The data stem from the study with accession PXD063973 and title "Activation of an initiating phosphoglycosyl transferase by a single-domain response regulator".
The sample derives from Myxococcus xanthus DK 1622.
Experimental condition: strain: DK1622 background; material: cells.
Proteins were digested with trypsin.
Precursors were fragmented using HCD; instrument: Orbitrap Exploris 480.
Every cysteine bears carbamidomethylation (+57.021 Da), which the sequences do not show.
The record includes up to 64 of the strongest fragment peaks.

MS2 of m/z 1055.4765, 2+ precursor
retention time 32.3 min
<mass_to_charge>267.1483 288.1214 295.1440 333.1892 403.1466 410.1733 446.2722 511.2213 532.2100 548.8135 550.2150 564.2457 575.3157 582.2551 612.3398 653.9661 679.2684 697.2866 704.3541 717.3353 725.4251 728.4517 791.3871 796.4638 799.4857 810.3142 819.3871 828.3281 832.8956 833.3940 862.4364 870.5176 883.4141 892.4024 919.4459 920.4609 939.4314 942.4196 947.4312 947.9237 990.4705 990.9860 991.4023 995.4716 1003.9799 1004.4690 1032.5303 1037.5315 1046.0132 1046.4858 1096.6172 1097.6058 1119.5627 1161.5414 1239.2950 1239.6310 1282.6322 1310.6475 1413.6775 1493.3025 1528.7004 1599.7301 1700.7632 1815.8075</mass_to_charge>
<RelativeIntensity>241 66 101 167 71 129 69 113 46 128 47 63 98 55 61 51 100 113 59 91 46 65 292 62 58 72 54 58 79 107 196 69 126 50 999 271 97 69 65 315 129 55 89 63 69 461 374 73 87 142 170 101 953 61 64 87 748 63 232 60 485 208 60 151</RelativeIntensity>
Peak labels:
267.1483  a2
288.1214  DTA internal
295.1440  b2
333.1892  y3
403.1466  DTAD internal
410.1733  b3
446.2722  y4
511.2213  b4
564.2457  b5-18
575.3157  y5
582.2551  b5
679.2684  b6-18
697.2866  b6
704.3541  y6
791.3871  y7
810.3142  b7-18
828.3281  b7
862.4364  y8
919.4459  y9
991.4023  b8
1032.5303  y10
1046.4858  parent-18^2
1119.5627  y11
1282.6322  y12
1413.6775  y13
1528.7004  y14
1599.7301  y15
1700.7632  y16
1815.8075  y17
Putative peptide: FFDTADMYSLGASEEITGR
Confidence: high
PTMs: none
Formula: C92H136N22O33S
Monoisotopic mass: 2108.9361 Da
Error: +1.1 ppm
Matched intensity: 65%
Bonds covered: 15 of 18
Precursor neutral mass: 2108.938 Da
Termini: one end was not made by the enzyme
Order not shown by the fragments: T17-R19